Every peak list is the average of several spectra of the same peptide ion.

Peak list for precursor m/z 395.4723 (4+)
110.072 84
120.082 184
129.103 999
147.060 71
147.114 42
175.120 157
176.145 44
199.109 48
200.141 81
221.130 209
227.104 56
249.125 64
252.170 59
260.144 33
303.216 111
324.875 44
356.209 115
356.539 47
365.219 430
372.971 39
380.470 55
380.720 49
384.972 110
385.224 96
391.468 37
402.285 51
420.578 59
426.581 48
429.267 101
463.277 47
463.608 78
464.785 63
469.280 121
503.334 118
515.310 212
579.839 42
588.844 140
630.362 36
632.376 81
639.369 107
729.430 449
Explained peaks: 729.43 = y6 | 365.22 = y6++ | 515.31 = y9++ | 221.13 = internal TF-CO | 120.08 = Imm-F | 175.12 = y1 | 588.84 = y10++ | 469.28 = y12+++ | 503.33 = y4 | 356.21 = y6-H2O++ | 303.22 = y2 | 639.37 = y11++ | 429.27 = y7++ | 632.38 = y5 | 200.14 = internal AK | 249.13 = internal TF | 464.79 = y8++ | 252.17 = y4++ | 227.10 = internal PE | 402.29 = y3 | 199.11 = internal PE-CO | 426.58 = y11+++ | 579.84 = y10-H2O++ | 630.36 = y11-H2O++
Match: (+42.01)-MKTFTAKPETVKR [very strong, 98%]
Modifications: acetylation on the N-terminus
Molecular formula: C70H119N19O20S
Explained intensity: 61%
Source protein: Large ribosomal subunit protein uL13 (rplM, P0AA10)
Position in protein: 1-13
Organism: Escherichia coli
Order not fixed by the main ion series: none

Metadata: This one is from Escherichia coli. Fragmentation: HCD.